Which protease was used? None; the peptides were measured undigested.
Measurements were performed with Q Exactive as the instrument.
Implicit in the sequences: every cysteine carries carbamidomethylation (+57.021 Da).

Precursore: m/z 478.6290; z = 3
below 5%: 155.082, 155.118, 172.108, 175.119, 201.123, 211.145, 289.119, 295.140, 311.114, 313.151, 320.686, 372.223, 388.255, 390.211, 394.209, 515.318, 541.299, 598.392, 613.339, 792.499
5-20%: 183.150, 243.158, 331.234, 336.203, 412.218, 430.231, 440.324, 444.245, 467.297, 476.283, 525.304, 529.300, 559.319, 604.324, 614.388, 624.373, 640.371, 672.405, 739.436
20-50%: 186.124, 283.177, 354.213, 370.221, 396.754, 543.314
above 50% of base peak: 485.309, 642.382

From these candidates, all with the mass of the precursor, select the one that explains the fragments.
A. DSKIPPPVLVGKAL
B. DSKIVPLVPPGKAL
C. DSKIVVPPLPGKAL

The answer is C, DSKIVVPPLPGKAL.

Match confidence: firm
Fragment matches: 155.08 PG internal, 183.15 PL-CO internal, 186.12 GK internal, 211.15 PL internal, 243.16 y5 2+, 283.18 PGK internal, 313.15 b3-H2O, 331.23 y3, 354.21 PGKA internal, 370.22 b7 2+, 388.26 y4, 396.75 y8 2+, 440.32 KIVV internal, 444.25 b4, 485.31 y5, 515.32 a5, 525.30 b5-H2O, 543.31 b5, 598.39 y6, 614.39 a6, 624.37 b6-H2O, 642.38 b6, 739.44 b7, 792.50 y8